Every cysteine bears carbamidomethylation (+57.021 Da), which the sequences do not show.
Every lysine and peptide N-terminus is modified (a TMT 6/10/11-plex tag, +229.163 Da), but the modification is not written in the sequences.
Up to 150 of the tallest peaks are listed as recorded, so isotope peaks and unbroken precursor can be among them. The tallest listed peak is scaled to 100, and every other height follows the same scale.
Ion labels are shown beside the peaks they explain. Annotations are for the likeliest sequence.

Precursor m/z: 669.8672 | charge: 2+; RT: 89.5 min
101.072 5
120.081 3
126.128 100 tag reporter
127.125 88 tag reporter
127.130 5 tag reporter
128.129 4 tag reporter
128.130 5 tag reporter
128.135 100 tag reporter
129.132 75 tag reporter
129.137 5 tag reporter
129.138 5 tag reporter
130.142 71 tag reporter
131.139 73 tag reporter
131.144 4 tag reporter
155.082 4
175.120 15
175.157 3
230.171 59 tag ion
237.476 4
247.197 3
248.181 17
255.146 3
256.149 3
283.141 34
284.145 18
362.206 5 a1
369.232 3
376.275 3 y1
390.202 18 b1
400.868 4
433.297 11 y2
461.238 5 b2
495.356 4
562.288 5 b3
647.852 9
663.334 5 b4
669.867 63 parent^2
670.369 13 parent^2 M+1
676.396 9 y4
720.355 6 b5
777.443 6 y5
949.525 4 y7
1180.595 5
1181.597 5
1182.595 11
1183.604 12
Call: CATTGWGK (99%)
PTMs: only the fixed ones; Formula: C53[13C]8H97N13[15N]2O16S; Monoisotopic mass: 1337.7168 Da; Precursor error: +2.3 ppm; Matched intensity: 82%; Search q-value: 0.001; Termini: one end was not made by the enzyme; Order taken from the database: none

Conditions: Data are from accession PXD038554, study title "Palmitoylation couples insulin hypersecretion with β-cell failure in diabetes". Sample from Mus musculus. The sample: material: pancreatic islets; extract: acyl-RAC palmitoylated protein enrichment. Cleaved with trypsin. The measurements were made on Q Exactive HF.